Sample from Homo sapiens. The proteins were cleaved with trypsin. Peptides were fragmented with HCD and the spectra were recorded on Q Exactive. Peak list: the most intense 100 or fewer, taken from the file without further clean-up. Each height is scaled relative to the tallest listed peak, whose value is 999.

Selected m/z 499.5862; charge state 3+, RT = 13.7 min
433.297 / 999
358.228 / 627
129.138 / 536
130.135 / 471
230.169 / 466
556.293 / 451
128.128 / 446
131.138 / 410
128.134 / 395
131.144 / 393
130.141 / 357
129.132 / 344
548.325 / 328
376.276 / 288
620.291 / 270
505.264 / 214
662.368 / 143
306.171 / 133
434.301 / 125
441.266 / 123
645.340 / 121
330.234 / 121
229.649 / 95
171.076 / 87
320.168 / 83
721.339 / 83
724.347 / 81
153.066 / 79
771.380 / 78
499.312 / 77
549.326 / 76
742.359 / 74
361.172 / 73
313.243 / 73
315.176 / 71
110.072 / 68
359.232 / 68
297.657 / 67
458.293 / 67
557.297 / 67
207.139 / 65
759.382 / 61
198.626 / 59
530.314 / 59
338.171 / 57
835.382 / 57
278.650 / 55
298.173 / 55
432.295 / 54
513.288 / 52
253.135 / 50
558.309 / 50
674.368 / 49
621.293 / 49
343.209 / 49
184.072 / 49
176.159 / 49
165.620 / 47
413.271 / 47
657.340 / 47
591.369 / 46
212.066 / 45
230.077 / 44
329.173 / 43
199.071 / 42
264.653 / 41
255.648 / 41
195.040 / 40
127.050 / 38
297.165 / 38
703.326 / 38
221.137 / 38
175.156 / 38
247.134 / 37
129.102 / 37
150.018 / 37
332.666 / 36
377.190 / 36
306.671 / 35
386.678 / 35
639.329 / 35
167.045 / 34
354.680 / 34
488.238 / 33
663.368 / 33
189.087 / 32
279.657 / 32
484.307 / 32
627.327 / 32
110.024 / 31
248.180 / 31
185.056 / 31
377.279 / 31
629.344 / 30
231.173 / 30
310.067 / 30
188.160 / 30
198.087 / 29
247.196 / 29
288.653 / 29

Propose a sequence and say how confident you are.
[+229.1629]-QM[+15.9949]DTNNDGK[+229.1629]
Estimated confidence: secure, 99%

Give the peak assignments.
m/z 128.128: tag reporter
m/z 128.134: tag reporter
m/z 129.132: tag reporter
m/z 129.138: tag reporter
m/z 130.135: tag reporter
m/z 130.141: tag reporter
m/z 131.138: tag reporter
m/z 131.144: tag reporter
m/z 230.077: int(ND)
m/z 230.169: intact tag
m/z 231.173: intact tag M+1
m/z 330.234: a1+
m/z 358.228: b1+
m/z 359.232: b1+ M+1
m/z 376.276: y1+
m/z 377.279: y1+ M+1
m/z 433.297: y2+
m/z 434.301: y2+ M+1
m/z 441.266: b2-CH4SO+
m/z 488.238: b2-NH3+
m/z 505.264: b2+
m/z 530.314: y3-H2O+
m/z 548.325: y3+
m/z 549.326: y3+ M+1
m/z 556.293: b3-CH4SO+
m/z 557.297: b3-CH4SO+ M+1
m/z 620.291: b3+
m/z 621.293: b3+ M+1
m/z 645.340: y4-NH3+
m/z 657.340: b4-CH4SO+
m/z 662.368: y4+
m/z 663.368: y4+ M+1
m/z 703.326: b4-H2O+
m/z 721.339: b4+
m/z 759.382: y5-NH3+
m/z 771.380: b5-CH4SO+
m/z 835.382: b5+

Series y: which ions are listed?
y1, y2, y3 and y4.

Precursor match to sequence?
Calc. m/z 499.5854, error +1.7 ppm.